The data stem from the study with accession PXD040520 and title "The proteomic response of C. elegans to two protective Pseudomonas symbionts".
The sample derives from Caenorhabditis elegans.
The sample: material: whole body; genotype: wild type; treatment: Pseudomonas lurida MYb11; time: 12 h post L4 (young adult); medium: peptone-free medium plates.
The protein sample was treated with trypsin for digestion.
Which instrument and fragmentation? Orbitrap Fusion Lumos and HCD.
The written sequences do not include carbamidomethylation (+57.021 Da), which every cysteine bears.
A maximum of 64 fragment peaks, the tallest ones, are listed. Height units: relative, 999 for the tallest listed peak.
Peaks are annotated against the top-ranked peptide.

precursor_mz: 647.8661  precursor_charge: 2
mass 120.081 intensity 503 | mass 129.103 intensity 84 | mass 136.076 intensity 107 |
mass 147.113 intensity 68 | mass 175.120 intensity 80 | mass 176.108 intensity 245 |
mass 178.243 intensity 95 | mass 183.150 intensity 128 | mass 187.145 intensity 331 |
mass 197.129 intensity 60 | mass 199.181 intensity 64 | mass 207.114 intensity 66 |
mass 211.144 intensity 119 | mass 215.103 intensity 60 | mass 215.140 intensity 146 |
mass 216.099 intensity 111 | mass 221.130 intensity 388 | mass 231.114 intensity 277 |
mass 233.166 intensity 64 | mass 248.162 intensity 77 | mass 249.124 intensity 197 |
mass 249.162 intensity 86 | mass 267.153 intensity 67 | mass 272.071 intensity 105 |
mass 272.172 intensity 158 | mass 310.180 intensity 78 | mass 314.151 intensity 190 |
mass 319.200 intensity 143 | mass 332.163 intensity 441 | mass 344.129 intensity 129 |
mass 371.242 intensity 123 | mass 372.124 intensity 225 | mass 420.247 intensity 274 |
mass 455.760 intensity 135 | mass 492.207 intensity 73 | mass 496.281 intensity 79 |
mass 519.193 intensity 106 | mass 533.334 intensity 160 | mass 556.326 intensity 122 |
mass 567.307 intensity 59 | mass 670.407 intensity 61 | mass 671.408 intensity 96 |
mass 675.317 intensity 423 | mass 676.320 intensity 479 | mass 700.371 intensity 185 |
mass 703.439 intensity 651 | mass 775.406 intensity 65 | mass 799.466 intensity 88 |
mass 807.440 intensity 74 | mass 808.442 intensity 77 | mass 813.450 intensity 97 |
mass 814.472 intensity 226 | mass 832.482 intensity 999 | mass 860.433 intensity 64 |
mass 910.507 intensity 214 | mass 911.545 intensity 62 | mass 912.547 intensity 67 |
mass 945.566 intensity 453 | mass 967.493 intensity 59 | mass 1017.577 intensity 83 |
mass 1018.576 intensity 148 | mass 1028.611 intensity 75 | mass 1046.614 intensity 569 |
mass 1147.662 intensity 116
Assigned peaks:
832.48,y8
703.44,y7
1046.61,y10
120.08,F immonium
945.57,y9
332.16,b3-H2O
221.13,a2
187.15,int. TI-CO
231.11,b2-H2O
420.25,y4
814.47,y8-H2O
249.12,b2
533.33,y5
215.14,int. TI
319.20,y3
1147.66,y11
129.10,y1-H2O
248.16,y2
1028.61,y10-H2O
147.11,y1
197.13,int. TI-H2O
Best match: FTTIEGLLTATK
Confidence: almost certain, 99%
Mods: none
Elemental formula: C59H99N13O19
Monoisotopic mass: 1293.7180 Da
Error: -0.3 ppm
Explained intensity: 54%
Bonds covered: 10 of 11
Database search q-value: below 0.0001
Observed mass: 1293.718 Da